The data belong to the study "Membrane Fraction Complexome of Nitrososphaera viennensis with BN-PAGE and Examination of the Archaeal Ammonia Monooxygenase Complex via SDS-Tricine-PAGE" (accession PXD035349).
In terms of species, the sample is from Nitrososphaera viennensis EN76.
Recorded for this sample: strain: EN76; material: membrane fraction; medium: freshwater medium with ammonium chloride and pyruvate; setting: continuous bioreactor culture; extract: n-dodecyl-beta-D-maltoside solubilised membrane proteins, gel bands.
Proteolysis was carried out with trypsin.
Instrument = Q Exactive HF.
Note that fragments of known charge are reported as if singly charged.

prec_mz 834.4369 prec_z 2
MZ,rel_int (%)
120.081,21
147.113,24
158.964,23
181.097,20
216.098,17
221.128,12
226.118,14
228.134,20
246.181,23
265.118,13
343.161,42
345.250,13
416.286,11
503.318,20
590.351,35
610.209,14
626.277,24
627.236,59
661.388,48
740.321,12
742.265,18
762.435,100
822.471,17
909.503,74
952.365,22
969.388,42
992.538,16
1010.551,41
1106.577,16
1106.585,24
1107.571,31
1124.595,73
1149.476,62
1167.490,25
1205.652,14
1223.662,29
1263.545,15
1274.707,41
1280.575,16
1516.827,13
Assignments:
y1+ +K: 147.113
y7+: 822.471
y11+: 1274.707
a2+: 265.118
immonium F: 120.081
Peptide: EYTPQQVSSFILQK
Match confidence: 0.60
Close rivals: n/a
Measured neutral mass: 1666.859 Da